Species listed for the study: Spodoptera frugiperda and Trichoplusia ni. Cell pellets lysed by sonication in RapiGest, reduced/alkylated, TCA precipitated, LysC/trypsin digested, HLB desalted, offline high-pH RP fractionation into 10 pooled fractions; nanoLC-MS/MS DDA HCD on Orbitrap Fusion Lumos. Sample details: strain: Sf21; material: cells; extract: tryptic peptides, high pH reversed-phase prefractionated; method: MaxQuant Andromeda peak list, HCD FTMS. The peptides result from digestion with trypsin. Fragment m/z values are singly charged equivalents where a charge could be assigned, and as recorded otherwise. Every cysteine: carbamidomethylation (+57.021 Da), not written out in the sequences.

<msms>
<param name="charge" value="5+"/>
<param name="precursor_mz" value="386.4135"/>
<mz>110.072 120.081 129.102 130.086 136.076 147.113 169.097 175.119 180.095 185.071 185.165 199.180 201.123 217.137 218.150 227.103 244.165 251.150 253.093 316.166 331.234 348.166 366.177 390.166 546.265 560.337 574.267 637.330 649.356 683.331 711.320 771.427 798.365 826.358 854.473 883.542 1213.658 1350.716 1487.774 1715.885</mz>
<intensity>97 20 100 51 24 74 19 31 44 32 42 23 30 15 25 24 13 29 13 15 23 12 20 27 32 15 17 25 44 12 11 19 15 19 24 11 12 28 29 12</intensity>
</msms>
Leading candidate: LVDLHHGEHLKPEYIK, fairly confident, 90%
Molecular formula: C89H138N24O24 | Error: -0.2 ppm | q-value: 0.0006 | Stretches of unproven order: L1-V2, D3-L4, G7-K11, P12-I15
Peak labels:
110.072 → imm. H
129.102 → y1-H2O
130.086 → y1-NH3
136.076 → imm. Y
147.113 → y1
185.165 → a2
366.177 → internal-DLH
390.166 → internal-PEY
649.356 → y5
1213.658 → y10
1350.716 → y11
1487.774 → y12
1715.885 → y14